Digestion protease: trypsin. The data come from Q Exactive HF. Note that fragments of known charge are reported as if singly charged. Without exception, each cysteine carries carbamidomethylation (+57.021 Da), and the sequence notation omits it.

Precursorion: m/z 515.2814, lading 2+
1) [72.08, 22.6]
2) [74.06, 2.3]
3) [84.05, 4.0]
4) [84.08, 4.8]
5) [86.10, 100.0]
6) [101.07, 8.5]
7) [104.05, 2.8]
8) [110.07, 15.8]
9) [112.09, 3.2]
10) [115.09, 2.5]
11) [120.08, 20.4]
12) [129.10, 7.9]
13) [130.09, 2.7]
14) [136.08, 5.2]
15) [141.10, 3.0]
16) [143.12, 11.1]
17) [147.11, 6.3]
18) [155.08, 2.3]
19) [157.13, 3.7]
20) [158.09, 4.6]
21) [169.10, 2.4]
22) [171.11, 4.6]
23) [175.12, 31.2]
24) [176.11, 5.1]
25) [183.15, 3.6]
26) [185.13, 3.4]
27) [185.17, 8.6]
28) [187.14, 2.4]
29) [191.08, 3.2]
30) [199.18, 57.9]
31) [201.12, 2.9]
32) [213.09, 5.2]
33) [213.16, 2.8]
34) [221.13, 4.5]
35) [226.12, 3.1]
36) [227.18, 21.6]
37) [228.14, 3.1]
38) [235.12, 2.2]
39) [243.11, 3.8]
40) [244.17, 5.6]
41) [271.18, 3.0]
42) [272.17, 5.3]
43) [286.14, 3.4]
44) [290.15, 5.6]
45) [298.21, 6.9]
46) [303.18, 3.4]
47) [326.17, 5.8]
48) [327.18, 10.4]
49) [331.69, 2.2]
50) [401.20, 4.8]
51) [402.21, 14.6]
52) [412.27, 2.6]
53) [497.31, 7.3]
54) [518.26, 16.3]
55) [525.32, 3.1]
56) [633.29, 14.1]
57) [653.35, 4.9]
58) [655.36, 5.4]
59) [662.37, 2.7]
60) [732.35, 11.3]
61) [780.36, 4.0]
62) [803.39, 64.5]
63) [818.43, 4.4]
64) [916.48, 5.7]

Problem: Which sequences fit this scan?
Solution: IIAVDVEDR [confident, 99%]

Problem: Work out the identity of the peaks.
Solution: 72.08 [imm(V)] | 84.05 [imm(E-H2O)] | 86.10 [imm(L/I)] | 112.09 [imm(R-NH3)] | 143.12 [internal AV-CO] | 157.13 [internal IA-CO] | 158.09 [y1-NH3+] | 171.11 [internal AV] | 175.12 [y1+] | 185.13 [internal IA] | 199.18 [a2+] | 227.18 [b2+] | 286.14 [internal AVD] | 290.15 [y2+] | 298.21 [b3+] | 518.26 [y4+] | 633.29 [y5+] | 732.35 [y6+] | 803.39 [y7+] | 916.48 [y8+]

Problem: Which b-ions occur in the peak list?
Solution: b2 and b3.

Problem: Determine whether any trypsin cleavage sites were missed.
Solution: None were missed.